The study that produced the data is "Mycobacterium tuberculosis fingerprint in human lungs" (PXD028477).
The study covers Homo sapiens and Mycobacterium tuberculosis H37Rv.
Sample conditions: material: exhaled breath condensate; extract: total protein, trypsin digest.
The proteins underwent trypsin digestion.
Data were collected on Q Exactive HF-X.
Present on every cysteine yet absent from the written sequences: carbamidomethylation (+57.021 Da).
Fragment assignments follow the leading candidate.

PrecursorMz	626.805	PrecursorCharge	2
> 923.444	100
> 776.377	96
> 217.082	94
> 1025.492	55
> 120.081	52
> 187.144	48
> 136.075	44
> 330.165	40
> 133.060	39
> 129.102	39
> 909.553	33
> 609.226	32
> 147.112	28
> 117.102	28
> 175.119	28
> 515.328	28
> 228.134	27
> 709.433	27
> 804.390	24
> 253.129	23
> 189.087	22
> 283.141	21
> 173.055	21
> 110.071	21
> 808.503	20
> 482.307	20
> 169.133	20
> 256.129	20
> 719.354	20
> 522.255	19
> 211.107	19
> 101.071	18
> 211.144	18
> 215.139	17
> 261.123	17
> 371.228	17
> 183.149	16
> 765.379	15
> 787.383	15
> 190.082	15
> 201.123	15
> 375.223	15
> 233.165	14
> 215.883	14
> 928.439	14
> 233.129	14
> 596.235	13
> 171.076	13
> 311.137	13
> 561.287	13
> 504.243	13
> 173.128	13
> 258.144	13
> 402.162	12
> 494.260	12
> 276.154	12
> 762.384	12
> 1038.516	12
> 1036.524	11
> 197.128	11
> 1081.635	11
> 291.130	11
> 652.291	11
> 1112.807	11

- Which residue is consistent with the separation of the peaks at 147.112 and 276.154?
  Measured gap 129.042 versus residue mass 129.043: a match to glutamate (E).

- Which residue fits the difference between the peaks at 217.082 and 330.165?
  Difference 113.083, in line with leucine or isoleucine (L/I) (residue mass 113.084).

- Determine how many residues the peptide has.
  The peptide has 12 residues.

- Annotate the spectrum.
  {"y1": 147.112, "y2": 276.154, "y3": 375.223, "y5": 561.287, "y7": 719.354, "y8": 776.377, "y9": 923.444, "y10": 1036.524, "b2": 217.082, "b3": 330.165, "y1-H2O": 129.102, "y2-H2O": 258.144, "a2": 189.087, "F immonium": 120.081}

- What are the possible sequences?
  TDIFGSAADVEK
Estimated confidence: secure
Probably mixed in: ATTATVQVPIPR [z=2] - y1 175.119, y4 482.307, y6 709.433, y7 808.503, y8 909.553, y10 1081.635